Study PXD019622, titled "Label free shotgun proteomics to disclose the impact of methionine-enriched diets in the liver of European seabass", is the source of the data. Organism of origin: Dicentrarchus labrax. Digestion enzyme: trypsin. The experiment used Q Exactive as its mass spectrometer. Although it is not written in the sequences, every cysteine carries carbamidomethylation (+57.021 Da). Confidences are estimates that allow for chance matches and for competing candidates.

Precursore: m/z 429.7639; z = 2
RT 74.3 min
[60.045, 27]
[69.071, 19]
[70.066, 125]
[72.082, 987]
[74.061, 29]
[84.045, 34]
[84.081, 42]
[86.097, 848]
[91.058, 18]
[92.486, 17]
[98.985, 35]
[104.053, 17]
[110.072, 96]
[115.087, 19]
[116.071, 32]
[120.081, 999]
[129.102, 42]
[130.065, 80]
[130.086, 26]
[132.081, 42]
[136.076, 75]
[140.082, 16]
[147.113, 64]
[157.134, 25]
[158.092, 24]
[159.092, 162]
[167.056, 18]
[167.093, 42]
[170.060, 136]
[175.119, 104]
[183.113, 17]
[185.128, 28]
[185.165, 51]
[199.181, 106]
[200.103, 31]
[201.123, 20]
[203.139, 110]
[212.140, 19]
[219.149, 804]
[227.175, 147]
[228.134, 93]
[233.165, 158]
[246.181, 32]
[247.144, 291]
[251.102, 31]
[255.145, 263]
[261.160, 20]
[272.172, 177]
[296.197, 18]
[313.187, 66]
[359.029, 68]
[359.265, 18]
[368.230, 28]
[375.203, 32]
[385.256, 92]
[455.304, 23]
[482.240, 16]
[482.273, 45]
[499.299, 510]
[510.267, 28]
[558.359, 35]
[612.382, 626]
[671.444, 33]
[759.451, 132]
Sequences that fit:
1) VFINLPR [very strong]
Formula: C41H67N11O9 | Calculated mass: 857.5123 Da | Precursor error: +1.1 ppm | Bonds covered: 6 of 6 | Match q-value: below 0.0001 | Measured neutral mass: 857.513 Da | Order taken from the database: none
Fragment annotation:
- P immonium, 70.066
- V immonium, 72.082
- L/I immonium, 86.097
- F immonium, 120.081
- y1-NH3, 158.092
- y1, 175.119
- a2, 219.149
- int. IN, 228.134
- int. FI-CO, 233.165
- b2, 247.144
- y2-NH3, 255.145
- int. FI, 261.160
- y2, 272.172
- y3-NH3, 368.230
- int. FIN, 375.203
- y3, 385.256
- y4-NH3, 482.273
- y4, 499.299
- y5, 612.382
- y6, 759.451